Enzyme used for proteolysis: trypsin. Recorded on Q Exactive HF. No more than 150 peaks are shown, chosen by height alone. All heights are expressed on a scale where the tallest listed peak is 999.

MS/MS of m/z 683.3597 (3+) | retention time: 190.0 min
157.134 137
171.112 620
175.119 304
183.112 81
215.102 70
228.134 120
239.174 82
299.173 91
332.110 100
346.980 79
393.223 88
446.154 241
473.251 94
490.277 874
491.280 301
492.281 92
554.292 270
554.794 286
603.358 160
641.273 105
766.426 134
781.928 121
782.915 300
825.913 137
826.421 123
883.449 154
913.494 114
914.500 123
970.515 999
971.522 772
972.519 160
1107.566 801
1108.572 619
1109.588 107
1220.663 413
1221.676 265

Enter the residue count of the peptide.
18 residues long.

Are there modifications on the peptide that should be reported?
The answer is no.

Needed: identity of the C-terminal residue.
Arginine, written R.

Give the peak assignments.
y1+ +R = 175.12, y3+ +AF = 393.22, y4+ +P = 490.28, y5+ +I = 603.36, y6+ +Y = 766.43, y7+ +F = 913.49, y8+ +G = 970.52, y9+ +H = 1107.57, y9++ = 554.29, y10+ +L = 1220.66, y14++ = 825.91, b2+ +VA = 171.11, y4-NH3+ = 473.25, int(DV) = 215.10, int(LN) = 228.13, int(ALN) = 299.17, int(SED) = 332.11, int(NSED) = 446.15, y4+ 13C = 491.28, y4+ 13C2 = 492.28, y9++ 13C = 554.79, y14++ 13C = 826.42, y7+ 13C = 914.50, y8+ 13C = 971.52, y8+ 13C2 = 972.52, y9+ 13C = 1108.57, y10+ 13C = 1221.68

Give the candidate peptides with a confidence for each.
1. VALNSEDVLHGFYIPAFR (confidence 0.99)

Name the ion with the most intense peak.
You are looking at y8+ at m/z 970.515, which corresponds to the last 8 residues (GFYIPAFR), charge 1+.